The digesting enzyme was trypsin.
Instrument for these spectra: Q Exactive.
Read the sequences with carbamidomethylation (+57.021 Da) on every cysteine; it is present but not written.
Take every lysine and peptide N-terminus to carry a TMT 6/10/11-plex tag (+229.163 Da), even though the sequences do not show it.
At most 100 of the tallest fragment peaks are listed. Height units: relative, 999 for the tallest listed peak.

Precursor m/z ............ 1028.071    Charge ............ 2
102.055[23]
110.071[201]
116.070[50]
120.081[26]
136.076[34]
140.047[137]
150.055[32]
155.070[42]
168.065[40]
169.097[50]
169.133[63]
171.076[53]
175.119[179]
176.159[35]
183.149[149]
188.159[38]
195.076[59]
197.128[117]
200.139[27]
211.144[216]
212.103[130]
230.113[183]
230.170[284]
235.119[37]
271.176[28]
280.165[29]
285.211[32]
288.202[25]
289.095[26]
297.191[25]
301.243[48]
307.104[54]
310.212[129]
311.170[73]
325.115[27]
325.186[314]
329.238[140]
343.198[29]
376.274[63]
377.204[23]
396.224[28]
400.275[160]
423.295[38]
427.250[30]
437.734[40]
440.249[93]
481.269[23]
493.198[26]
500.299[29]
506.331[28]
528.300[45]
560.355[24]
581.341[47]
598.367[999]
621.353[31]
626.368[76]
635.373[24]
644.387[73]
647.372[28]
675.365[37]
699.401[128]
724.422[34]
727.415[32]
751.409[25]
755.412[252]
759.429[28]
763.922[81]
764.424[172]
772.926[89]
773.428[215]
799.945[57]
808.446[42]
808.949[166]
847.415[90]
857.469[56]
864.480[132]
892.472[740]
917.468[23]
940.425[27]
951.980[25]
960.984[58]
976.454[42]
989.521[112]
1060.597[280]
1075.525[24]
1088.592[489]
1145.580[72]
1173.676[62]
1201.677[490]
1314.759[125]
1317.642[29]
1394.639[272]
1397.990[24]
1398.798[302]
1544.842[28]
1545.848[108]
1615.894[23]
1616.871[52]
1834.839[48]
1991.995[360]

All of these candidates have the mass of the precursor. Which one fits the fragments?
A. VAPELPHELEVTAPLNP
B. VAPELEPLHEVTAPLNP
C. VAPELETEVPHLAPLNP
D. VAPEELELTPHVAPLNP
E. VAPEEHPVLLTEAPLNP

E: VAPEEHPVLLTEAPLNP.

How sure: high
Fragment annotation:
102.055: imm(E)
110.071: imm(H)
116.070: y1
212.103: y2-H2O
230.113: y2
230.170: cleaved tag
301.243: a1
310.212: int(PVL)
325.186: y3-H2O
329.238: b1
343.198: y3
396.224: int(APLN)
400.275: b2
423.295: int(PVLL)
440.249: y4
626.368: b4
699.401: b11-H2O(2+)
727.415: a5
755.412: b5
763.922: b12-H2O(2+)
772.926: b12(2+)
808.446: b13(2+)
864.480: a6
892.472: b6
989.521: b7
1060.597: a8
1088.592: b8
1173.676: a9
1201.677: b9
1314.759: b10
1544.842: b12
1615.894: b13